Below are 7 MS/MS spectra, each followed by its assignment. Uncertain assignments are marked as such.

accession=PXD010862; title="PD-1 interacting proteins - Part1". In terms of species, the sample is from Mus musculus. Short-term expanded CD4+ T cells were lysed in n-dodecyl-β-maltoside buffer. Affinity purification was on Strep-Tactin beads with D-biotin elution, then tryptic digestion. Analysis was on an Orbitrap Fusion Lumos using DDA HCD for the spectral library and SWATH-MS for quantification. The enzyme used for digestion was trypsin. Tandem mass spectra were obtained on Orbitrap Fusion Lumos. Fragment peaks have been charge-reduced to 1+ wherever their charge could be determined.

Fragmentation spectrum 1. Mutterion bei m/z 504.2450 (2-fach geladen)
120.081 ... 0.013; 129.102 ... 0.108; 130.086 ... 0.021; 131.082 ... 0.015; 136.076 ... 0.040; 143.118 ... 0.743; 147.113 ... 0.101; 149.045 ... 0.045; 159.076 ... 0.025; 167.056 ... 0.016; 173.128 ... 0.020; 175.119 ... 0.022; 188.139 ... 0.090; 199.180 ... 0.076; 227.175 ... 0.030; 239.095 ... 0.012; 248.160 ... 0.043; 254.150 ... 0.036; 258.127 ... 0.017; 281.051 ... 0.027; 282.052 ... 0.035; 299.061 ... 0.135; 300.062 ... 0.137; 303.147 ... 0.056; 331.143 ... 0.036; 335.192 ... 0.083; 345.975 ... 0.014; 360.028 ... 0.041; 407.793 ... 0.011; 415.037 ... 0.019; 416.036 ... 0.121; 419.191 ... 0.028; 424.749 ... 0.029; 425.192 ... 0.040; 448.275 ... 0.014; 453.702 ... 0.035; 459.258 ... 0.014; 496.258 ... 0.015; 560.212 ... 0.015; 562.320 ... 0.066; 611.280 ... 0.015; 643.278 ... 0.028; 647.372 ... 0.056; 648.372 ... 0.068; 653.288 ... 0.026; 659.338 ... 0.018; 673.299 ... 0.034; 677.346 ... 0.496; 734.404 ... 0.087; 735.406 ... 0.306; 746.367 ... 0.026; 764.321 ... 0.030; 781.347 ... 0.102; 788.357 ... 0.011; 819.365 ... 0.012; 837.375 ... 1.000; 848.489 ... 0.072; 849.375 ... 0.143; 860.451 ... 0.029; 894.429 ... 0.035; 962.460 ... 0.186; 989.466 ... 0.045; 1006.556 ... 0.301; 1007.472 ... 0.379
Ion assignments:
y1	147.113
y2	248.160
y3	335.192
y4	448.275
y5	562.320
y6	677.346
y7	837.375
y7^2+	419.191
b2	331.143
b4	560.212
b5	673.299
y1-H2O	129.102
y1-NH3	130.086
y6-H2O	659.338
y7-H2O	819.365
a1	143.118
a2	303.147
Top candidate: [Carbamidomethyl]-LC[Carbamidomethyl]DNLSTK
Conf.: very likely, 85%
Precursor mass error: +0.1 ppm | Intensity explained: 48% | Observed mass: 1006.475 Da

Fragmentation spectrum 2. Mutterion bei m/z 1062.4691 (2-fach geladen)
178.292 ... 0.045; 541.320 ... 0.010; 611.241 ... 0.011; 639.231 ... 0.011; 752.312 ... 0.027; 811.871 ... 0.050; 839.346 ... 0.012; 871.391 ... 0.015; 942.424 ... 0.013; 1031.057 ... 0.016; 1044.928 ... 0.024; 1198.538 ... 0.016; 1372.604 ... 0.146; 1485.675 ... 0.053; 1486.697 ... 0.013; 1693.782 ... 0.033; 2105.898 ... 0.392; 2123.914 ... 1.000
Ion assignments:
y8	871.391
y9	942.424
y11	1198.538
y13	1372.604
y14	1485.675
y15^2+	811.871
y16	1693.782
b6	639.231
b7	752.312
b8	839.346
a6	611.241
p	2123.914
Top candidate: EGEDAHLSSQQASGQSYSSR
Conf.: very likely, 90%
Precursor mass error: +4.0 ppm | Intensity explained: 73% | Observed mass: 2122.924 Da | Specificity: one end was not made by the enzyme

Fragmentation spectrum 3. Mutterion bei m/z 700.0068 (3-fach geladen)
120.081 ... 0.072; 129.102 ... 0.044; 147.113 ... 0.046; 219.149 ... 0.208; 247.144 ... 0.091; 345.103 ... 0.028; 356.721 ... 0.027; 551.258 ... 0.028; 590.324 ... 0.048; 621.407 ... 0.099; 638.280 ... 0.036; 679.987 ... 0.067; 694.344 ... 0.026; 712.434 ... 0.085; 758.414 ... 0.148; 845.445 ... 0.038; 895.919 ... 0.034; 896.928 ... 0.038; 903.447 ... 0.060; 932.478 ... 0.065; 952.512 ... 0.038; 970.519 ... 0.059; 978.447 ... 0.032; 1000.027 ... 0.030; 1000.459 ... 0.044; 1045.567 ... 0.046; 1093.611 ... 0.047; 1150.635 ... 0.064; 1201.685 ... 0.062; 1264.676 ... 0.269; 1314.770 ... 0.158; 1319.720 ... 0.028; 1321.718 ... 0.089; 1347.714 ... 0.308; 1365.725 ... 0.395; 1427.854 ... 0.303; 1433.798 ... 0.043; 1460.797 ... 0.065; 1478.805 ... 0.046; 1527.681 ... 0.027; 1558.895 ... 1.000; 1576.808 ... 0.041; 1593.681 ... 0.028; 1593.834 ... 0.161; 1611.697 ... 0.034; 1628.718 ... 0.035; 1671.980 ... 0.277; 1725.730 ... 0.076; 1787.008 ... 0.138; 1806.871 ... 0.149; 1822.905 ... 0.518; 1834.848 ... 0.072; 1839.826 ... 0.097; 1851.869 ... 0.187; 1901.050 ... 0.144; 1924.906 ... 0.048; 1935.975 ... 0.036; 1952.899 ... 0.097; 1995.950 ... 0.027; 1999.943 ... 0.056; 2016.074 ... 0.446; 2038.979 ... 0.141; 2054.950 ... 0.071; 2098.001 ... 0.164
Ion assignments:
y1	147.113
y6	712.434
y6^2+	356.721
y15	1851.869
b2	247.144
b5	638.280
b13	1611.697
b14	1725.730
y1-H2O	129.102
y15-NH3	1834.848
b13-H2O	1593.681
a2	219.149
p	2098.001
imm F	120.081
Top candidate: VFDEFKPLVEEPQNLIK + an iron(III) ion in place of three protons (+52.911 Da) (site open)
Conf.: long shot, 30%
Observed mass: 2096.999 Da

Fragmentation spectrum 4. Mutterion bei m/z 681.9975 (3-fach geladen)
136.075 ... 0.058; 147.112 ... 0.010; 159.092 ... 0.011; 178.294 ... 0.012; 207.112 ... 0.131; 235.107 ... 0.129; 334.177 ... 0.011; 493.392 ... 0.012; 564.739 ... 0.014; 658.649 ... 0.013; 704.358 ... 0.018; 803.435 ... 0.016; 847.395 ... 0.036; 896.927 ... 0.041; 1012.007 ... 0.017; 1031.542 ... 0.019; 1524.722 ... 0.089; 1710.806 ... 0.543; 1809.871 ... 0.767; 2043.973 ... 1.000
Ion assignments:
y1	147.112
y5	704.358
y6	803.435
y8	1031.542
y12	1524.722
y13	1710.806
y14	1809.871
b2	235.107
b3	334.177
b9^2+	564.739
y13-NH3^2+	847.395
y14-NH3^2+	896.927
a2	207.112
p	2043.973
imm Y	136.075
imm W	159.092
Top candidate: AYVWDNNKDLVEWLEK with a sodium ion in place of a proton (+21.982 Da); the site is not settled
Conf.: very likely, 90%
Observed mass: 2042.971 Da

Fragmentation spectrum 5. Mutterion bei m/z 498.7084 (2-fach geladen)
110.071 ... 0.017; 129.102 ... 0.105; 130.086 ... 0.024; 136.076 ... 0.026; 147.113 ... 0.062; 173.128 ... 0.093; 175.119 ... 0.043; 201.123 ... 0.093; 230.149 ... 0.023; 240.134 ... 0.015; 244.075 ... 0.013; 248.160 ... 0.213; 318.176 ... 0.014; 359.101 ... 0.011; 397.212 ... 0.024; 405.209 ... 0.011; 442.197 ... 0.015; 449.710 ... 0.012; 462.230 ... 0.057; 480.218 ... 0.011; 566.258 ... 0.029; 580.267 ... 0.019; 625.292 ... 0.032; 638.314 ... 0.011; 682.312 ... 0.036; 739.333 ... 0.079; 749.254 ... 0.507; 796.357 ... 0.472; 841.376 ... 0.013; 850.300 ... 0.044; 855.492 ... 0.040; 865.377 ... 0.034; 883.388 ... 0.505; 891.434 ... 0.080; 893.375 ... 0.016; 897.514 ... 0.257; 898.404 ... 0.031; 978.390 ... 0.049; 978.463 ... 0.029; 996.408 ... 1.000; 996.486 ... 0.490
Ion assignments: no ion series assigned
Top candidate: no confident match
Observed mass: 995.402 Da

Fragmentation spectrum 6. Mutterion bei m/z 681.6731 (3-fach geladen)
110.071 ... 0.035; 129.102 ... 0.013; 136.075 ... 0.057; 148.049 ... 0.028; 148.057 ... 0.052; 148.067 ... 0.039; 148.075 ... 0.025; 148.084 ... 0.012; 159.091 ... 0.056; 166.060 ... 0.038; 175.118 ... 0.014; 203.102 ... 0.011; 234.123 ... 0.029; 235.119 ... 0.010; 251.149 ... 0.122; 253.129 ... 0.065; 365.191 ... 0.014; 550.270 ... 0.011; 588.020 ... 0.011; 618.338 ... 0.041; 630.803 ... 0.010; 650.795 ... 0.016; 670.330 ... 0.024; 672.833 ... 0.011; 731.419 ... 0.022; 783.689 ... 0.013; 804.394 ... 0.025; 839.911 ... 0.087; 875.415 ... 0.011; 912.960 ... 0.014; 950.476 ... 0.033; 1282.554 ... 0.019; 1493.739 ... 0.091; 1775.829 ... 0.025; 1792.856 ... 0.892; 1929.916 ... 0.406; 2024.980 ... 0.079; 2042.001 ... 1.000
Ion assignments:
y1	175.118
y5	618.338
y6	731.419
y13	1493.739
y14^2+	804.394
y15^2+	839.911
y16	1792.856
y17	1929.916
b2	251.149
b3	365.191
b5	550.270
y16-NH3	1775.829
imm H	110.071
Top candidate: IHNANPELTDGQIQAMLR with a sodium ion in place of a proton (+21.982 Da); the site is not settled
Conf.: toss-up, 40%
Observed mass: 2041.997 Da

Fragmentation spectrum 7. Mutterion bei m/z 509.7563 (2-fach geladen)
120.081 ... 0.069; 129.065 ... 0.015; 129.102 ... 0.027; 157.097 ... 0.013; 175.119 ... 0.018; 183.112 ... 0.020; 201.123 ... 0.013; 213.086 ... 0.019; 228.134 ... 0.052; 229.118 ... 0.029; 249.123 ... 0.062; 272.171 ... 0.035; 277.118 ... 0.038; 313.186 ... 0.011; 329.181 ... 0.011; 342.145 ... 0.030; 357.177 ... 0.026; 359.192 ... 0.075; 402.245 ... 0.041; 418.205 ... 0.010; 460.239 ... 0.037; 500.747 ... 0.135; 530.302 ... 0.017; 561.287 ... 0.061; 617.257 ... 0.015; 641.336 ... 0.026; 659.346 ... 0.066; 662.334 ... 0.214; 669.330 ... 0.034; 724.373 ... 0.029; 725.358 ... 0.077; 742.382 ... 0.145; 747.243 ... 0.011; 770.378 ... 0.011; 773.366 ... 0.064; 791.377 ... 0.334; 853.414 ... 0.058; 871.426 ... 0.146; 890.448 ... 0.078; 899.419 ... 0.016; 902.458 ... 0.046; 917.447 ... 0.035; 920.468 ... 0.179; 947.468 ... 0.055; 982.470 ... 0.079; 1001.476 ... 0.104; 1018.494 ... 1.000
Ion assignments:
y3	359.192
y4	460.239
y5	561.287
y6	662.334
y7	791.377
y8	890.448
y9	947.468
b2	129.065
b3	228.134
b4	357.177
y1-H2O	129.102
y7-H2O	773.366
a4	329.181
p-H2O^2+	500.747
Top candidate: AGVETTTPS[Formyl]K
Conf.: likely, 80%
Other candidates: AGVETTT[Formyl]PSK, long shot, 10%
Observed mass: 1017.498 Da